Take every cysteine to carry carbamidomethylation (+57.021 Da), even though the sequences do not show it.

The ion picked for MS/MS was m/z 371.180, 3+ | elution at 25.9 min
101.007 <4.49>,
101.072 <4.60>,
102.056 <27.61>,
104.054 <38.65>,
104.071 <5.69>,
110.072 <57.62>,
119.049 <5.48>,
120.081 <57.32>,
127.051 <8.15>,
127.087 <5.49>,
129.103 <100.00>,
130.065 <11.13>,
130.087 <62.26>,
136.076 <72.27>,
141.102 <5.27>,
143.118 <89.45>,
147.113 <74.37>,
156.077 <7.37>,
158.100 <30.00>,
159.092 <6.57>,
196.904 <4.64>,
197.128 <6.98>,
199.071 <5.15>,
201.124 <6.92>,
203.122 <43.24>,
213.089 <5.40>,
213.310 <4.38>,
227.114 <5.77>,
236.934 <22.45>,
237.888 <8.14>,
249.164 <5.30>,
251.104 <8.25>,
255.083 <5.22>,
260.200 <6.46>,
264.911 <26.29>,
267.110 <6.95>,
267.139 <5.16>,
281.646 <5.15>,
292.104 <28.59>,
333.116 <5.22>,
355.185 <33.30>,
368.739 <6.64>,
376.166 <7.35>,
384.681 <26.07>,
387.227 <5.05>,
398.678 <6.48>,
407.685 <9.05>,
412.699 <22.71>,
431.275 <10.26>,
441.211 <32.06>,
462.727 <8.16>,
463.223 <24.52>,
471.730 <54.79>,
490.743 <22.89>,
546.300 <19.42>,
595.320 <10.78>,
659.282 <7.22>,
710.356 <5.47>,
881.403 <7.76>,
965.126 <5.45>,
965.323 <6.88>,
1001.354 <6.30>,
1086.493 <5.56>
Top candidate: MVGDYDRQK
Confidence: 0.99
Share of listed intensity explained: 44%
Bonds covered: 7 of 8
Source protein: Occludin (OCLN, Q16625)
Measured neutral mass: 1110.518 Da
Order not fixed by the main ion series: R7-Q8
Identified fragments: y1-18 (129.103) | y1 (147.113) | immonium Y (136.076) | y1-17 (130.087) | a2 (203.122) | immonium M (104.054) | y5^2 (355.185) | y7^2 (441.211) | y8^2 (490.743) | y6^2 (412.699) | y4 (546.300) | y3 (431.275) | y7 (881.403) | immonium Q (101.072)

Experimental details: Sample origin: Homo sapiens. Sample details: method: Q Exactive, LC-MS/MS. Proteins were digested with trypsin. Fragmentation method: HCD.